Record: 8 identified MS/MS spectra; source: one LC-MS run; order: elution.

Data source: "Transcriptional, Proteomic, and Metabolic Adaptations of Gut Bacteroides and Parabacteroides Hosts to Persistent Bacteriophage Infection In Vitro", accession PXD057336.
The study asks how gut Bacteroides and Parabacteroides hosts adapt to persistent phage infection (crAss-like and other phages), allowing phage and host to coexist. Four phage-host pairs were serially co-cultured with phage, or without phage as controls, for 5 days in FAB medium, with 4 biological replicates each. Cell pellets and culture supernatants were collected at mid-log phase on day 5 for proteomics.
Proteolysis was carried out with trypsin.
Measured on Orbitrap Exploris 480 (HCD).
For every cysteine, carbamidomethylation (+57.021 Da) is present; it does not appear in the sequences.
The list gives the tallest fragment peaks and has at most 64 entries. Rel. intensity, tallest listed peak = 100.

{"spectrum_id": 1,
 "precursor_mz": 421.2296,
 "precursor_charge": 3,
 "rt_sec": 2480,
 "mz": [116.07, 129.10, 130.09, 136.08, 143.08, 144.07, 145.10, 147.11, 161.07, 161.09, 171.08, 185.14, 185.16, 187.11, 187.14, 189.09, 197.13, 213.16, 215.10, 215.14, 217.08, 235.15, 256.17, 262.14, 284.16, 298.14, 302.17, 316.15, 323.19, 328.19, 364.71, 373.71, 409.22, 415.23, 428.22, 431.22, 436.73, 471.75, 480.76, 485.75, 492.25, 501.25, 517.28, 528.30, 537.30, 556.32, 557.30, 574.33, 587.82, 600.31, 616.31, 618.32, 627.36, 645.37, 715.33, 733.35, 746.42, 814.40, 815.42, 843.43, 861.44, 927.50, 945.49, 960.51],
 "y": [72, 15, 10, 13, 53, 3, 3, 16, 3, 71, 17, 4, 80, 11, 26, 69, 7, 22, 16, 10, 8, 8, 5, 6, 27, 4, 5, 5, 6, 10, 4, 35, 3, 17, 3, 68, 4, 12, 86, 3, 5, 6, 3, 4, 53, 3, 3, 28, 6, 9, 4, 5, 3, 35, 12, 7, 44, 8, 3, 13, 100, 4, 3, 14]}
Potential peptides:
#1 STLVDTAGRVDK	0.99
Share of listed intensity explained: 80%
Measured neutral mass: 1260.667 Da
Explained peaks: 861.44: y(8) | 480.76: y(9)^2+ | 185.16: int LV-28 | 161.09: a(2) | 189.09: b(2) | 431.22: y(8)^2+ | 537.30: y(10)^2+ | 746.42: y(7) | 645.37: y(6) | 373.71: y(7)^2+ | 574.33: y(5) | 284.16: b(3)-18 | 187.14: int TL-28 | 213.16: int LV | 171.08: b(2)-18 | 415.23: parent-18^3+ | 147.11: y(1) | 215.10: int VD | 129.10: y(1)-18 | 960.51: y(9) | 843.43: y(8)-18 | 471.75: y(9)-18^2+ | 187.11: int VD-28 | 215.14: int TL | 130.09: y(1)-17 | 328.19: int LVD | 217.08: int DT | 197.13: int TL-18 | 323.19: y(6)^2+ | 262.14: y(2) | 587.82: y(11)^2+ | 316.15: int VDT | 302.17: b(3) | 528.30: y(10)-18^2+ | 298.14: int VDT-18 | 364.71: y(7)-18^2+ | 627.36: y(6)-18 | 556.32: y(5)-18 | 557.30: y(5)-17

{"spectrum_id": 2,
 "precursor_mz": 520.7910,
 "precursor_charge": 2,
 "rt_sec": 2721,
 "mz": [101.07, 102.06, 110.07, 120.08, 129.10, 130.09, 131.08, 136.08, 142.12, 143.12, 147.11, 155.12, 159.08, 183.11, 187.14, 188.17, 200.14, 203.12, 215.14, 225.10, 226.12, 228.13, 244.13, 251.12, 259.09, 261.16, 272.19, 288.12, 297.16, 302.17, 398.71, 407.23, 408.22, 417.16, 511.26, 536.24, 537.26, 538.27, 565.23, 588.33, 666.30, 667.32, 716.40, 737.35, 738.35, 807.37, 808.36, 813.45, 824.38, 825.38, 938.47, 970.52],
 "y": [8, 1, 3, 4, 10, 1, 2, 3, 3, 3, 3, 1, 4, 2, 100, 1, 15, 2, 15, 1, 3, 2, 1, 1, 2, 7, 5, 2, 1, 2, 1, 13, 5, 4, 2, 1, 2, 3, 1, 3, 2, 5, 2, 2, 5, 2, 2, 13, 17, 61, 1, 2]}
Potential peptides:
#1 NLPQAIQEK	0.90
Share of listed intensity explained: 20%
Measured neutral mass: 1039.567 Da
Explained peaks: 200.14: a(2) | 813.45: y(7) | 407.23: y(7)^2+ | 129.10: y(1)-18 | 101.07: Imm-Q | 147.11: y(1) | 588.33: y(5) | 228.13: b(2) | 716.40: y(6) | 102.06: Imm-E | 398.71: y(7)-17^2+ | 130.09: y(1)-17
Further peaks fit a co-eluting peptide: TISAEEFNK, charge 2, m/z 519.76; its peaks: 215.14: b(2) | 261.16: y(2) | 302.17: b(3) | 408.22: y(3) | 737.35: y(6) | 824.38: y(7)

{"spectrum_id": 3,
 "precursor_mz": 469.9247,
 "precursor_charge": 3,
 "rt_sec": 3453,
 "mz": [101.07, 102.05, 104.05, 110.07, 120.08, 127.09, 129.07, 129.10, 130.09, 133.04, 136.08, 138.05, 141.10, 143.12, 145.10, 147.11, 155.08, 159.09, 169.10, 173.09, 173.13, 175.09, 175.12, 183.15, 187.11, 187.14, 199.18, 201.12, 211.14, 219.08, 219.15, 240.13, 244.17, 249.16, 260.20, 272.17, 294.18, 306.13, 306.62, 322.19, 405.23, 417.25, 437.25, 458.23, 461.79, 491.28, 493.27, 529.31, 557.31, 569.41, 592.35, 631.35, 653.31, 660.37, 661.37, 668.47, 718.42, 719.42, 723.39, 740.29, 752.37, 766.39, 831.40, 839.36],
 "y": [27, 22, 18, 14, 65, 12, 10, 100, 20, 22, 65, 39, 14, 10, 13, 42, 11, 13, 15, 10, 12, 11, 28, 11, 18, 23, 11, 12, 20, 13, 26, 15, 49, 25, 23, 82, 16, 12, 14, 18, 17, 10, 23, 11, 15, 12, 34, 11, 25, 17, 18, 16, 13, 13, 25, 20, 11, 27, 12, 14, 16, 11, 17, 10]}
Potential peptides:
#1 DGHSNTQVVPLLK	0.90
Share of listed intensity explained: 23%
Measured neutral mass: 1406.752 Da
Explained peaks: 129.10: y(1)-18 | 147.11: y(1) | 101.07: Imm-Q | 260.20: y(2) | 187.14: y(3)^2+ | 130.09: y(1)-17 | 668.47: y(6) | 569.41: y(5) | 306.62: b(6)^2+ | 110.07: Imm-H | 740.29: b(7) | 839.36: b(8)
Further peaks fit a co-eluting peptide: DVKDVTCVAQFK, charge 3, m/z 470.57; its peaks: 294.18: y(2) | 458.23: b(4) | 493.27: y(4) | 592.35: y(5) | 752.37: y(6)

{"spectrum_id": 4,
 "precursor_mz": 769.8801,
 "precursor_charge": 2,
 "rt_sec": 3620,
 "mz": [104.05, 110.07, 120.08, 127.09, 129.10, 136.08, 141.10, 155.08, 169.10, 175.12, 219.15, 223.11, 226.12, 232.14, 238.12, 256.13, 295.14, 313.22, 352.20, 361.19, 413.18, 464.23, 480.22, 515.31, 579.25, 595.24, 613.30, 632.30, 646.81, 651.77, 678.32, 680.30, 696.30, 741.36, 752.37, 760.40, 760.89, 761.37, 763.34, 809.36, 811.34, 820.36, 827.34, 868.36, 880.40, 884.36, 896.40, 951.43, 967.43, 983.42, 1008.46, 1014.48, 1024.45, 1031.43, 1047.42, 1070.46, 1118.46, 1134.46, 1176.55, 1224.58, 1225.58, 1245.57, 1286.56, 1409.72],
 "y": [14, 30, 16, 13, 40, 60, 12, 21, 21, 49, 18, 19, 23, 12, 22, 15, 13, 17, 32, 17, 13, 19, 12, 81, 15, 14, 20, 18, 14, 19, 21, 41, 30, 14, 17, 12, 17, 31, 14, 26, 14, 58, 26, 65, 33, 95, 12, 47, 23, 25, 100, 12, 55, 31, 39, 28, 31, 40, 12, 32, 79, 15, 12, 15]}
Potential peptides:
#1 VFNFCIQDSPRR	0.90
Share of listed intensity explained: 18%
Measured neutral mass: 1537.746 Da
Explained peaks: 515.31: y(4) | 1024.45: b(8) | 175.12: y(1) | 761.37: parent-17^2+ | 613.30: y(5)-17 | 219.15: a(2) | 361.19: b(3) | 120.08: Imm-F | 646.81: y(10)^2+ | 741.36: y(6)-17 | 1014.48: y(8)-17
Further peaks fit a co-eluting peptide: TLHPDNMAAGPASYGM(ox)TDTMGR, charge 3, m/z 770.67; its peaks: 232.14: y(2) | 352.20: b(3) | 464.23: y(4) | 579.25: y(5) | 678.32: b(6) | 680.30: y(6) | 809.36: b(7) | 827.34: y(7) | 880.40: b(8) | 884.36: y(8) | 951.43: b(9) | 1008.46: b(10) | 1047.42: y(9) | 1134.46: y(10) | 1176.55: b(12)

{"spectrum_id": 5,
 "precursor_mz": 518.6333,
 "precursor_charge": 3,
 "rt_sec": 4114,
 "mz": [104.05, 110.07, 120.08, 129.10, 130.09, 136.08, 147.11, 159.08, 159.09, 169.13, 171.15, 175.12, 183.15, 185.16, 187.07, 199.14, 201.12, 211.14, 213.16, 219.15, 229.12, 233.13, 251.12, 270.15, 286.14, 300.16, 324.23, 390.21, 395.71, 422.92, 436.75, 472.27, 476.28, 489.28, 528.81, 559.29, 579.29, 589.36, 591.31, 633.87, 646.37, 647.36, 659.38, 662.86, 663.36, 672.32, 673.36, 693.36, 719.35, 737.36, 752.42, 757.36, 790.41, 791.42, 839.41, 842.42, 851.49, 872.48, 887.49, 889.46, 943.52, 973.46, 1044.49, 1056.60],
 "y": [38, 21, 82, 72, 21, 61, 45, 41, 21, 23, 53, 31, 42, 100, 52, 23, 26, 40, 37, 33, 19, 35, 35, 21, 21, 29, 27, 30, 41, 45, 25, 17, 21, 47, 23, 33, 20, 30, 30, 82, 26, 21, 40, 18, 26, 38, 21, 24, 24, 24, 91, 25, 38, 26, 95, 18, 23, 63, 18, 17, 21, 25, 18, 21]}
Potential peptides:
#1 SSIPLLAPEKELTR	0.90
Share of listed intensity explained: 16%
Measured neutral mass: 1552.878 Da
Explained peaks: 633.87: y(11)^2+ | 872.48: y(7) | 422.92: y(11)^3+ | 175.12: y(1) | 436.75: y(7)^2+ | 528.81: y(9)^2+ | 270.15: b(3)-18 | 1056.60: y(9) | 943.52: y(8) | 472.27: y(8)^2+
Further peaks fit a co-eluting peptide: M(ox)INYKDLGLVNTR, charge 3, m/z 518.28; its peaks: 390.21: y(3) | 489.28: y(4) | 659.38: y(6) | 887.49: y(8)

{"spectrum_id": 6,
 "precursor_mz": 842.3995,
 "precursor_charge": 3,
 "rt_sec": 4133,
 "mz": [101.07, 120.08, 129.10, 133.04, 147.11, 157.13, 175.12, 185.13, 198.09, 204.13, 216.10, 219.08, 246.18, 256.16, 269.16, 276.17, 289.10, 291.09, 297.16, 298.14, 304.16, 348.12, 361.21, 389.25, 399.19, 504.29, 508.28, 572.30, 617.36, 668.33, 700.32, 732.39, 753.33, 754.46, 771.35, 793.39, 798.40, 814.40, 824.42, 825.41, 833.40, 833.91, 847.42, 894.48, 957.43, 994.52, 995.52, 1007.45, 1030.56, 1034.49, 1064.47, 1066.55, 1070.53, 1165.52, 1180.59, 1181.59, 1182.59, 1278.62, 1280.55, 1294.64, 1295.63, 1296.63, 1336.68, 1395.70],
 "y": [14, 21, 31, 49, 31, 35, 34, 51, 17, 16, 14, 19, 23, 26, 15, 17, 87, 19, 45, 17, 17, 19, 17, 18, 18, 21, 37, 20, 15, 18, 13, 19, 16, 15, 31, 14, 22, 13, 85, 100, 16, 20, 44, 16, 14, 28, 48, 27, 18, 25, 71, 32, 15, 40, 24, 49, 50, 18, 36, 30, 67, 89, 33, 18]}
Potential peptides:
#1 IAALKEQFESQDTGCDDIDLTR	0.99
Share of listed intensity explained: 28%
Measured neutral mass: 2524.177 Da
Explained peaks: 1064.47: y(9) | 185.13: b(2) | 133.04: Imm-C(cam) | 847.42: y(7) | 1165.52: y(10) | 1280.55: y(11) | 157.13: a(2) | 175.12: y(1) | 1007.45: y(8) | 256.16: b(3) | 120.08: Imm-F | 732.39: y(6) | 1030.56: b(9) | 389.25: y(3) | 276.17: y(2) | 617.36: y(5) | 754.46: b(7) | 101.07: Imm-Q

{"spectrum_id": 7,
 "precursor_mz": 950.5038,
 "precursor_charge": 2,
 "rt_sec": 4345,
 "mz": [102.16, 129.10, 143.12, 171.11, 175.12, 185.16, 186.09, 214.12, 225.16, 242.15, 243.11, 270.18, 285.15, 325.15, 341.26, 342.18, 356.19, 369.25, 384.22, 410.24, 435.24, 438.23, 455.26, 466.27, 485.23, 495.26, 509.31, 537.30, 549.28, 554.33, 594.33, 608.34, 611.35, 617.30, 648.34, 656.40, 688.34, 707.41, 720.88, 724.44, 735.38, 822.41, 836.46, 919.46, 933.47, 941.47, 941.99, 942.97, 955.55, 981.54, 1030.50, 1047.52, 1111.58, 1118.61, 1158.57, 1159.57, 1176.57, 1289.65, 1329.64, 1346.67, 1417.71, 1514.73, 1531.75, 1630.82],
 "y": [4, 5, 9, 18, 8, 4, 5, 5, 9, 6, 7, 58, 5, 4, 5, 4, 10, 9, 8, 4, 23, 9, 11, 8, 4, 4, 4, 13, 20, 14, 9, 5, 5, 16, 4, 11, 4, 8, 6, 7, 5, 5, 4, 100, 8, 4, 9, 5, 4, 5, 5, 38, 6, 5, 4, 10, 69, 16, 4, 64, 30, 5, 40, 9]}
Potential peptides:
#1 GLVVNAGIEQPSSVNPYR	0.99
Share of listed intensity explained: 81%
Measured neutral mass: 1898.993 Da
Explained peaks: 919.46: y(8) | 1176.57: y(10) | 1346.67: y(12) | 270.18: b(3) | 1531.75: y(14) | 1047.52: y(9) | 1417.71: y(13) | 435.24: y(3) | 549.28: y(4) | 171.11: b(2) | 1289.65: y(11) | 554.33: b(6) | 537.30: b(6)-17 | 356.19: int NAGI | 369.25: b(4) | 941.99: parent-17^2+ | 594.33: b(7)-17 | 1630.82: y(15) | 143.12: a(2) | 707.41: b(8)-17 | 175.12: y(1) | 384.22: int VVNA | 466.27: b(5)-17 | 724.44: b(8) | 243.11: int NAG | 242.15: int AGI | 186.09: int NA | 285.15: int VNA | 1514.73: y(14)-17 | 735.38: y(6) | 611.35: b(7) | 1030.50: y(9)-17 | 822.41: y(7) | 214.12: int VN | 981.54: b(10) | 1158.57: y(10)-18 | 342.18: int VNAG | 648.34: y(5) | 1329.64: y(12)-17

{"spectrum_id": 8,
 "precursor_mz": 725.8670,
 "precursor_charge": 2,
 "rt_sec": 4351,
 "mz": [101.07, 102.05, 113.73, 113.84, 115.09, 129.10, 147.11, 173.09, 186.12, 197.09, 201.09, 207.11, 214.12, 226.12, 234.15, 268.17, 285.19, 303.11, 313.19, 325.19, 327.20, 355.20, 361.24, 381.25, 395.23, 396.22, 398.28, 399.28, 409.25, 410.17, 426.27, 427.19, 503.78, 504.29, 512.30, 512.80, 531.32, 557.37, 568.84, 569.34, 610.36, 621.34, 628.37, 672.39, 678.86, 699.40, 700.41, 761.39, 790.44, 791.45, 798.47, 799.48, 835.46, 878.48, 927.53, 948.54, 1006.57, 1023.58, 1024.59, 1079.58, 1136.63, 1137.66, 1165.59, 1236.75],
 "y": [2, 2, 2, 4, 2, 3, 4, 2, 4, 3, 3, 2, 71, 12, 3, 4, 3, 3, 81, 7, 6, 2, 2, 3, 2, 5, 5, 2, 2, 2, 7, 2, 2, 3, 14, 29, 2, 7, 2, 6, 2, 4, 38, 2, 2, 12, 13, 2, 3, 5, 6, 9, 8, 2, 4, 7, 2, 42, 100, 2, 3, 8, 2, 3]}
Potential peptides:
#1 AENGMIYDPVTIK	0.90
Share of listed intensity explained: 7%
Measured neutral mass: 1449.719 Da
Explained peaks: 835.46: y(7) | 948.54: y(8) | 557.37: y(5) | 147.11: y(1) | 129.10: y(1)-18 | 201.09: b(2) | 672.39: y(6) | 173.09: a(2) | 1079.58: y(9) | 102.05: Imm-E | 361.24: y(3)
Further peaks fit a co-eluting peptide: VNVLPQVAPPTVSK, charge 2, m/z 724.93; its peaks: 214.12: b(2) | 234.15: y(2) | 313.19: b(3) | 426.27: b(4) | 531.32: y(5) | 628.37: y(6) | 699.40: y(7) | 798.47: y(8) | 1023.58: y(10)